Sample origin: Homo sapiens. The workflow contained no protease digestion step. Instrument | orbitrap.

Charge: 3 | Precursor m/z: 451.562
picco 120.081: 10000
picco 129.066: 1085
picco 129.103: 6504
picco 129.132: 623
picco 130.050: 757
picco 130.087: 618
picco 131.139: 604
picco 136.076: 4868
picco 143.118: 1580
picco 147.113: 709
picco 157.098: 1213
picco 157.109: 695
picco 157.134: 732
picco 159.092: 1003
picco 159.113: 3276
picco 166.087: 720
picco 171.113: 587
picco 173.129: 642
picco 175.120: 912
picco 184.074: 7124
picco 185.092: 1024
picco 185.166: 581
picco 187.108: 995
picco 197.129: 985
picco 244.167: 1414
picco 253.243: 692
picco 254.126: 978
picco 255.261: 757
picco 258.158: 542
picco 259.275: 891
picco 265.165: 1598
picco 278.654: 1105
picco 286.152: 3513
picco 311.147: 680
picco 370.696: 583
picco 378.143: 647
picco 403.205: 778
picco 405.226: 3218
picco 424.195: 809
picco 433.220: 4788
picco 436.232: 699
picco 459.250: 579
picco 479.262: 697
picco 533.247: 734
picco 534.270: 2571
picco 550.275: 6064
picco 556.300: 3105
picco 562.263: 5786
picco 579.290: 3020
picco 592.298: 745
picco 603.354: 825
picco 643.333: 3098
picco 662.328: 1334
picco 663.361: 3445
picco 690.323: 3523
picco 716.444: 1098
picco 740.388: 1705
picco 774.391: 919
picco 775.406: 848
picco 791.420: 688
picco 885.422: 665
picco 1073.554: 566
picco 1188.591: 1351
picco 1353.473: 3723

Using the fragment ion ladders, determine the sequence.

The 3+ precursor ion, m/z 451.562, has neutral mass 1351.664 Da.

y ions in order from the C-terminus, measured from water plus a proton (19.018):
y1 166.087: +147.069 = F
y3 436.232: +270.145 = maybe N + R; order not shown
y4 550.275: +114.043 = N
y5 663.361: +113.086 = L/I
y6 791.420: +128.059 = Q
Delta (MH+ - last y): 561.25 = a stretch of undetermined residues

b ladder (N-terminus first), start = proton (1.007):
b2 286.152: +285.145 = maybe E + R, or V + W; order not shown
b3 433.220: +147.068 = F
b4 562.263: +129.043 = E
b5 690.323: +128.060 = Q
b? 1073.554: +383.231 = a stretch of undetermined residues
Subtracting water and the last b ion from MH+: 261.11 = maybe F + N; order not shown

From b 1073.554, y 436.232 and the neutral mass: 156.11 = R
From b 1073.554, y 166.087 and the neutral mass: 114.04 = N

These singly charged ions give only part of the sequence: {285.145}FEQLNRNF. Leu and Ile weigh the same, so both are written L.

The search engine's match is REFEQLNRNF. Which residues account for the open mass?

RE accounts for the 285.145 gap (calc. 285.144).
Whole peptide: calculated 1351.663 Da, measured 1351.664.

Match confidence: very strong
Peak labels:
120.081 → F immonium
166.087 → y1
258.158 → a2
286.152 → b2
405.226 → a3
433.220 → b3
436.232 → y3
533.247 → y4-NH3
534.270 → y8++
550.275 → y4
562.263 → b4
662.328 → a5
663.361 → y5
690.323 → b5
774.391 → y6-NH3
791.420 → y6
1073.554 → b8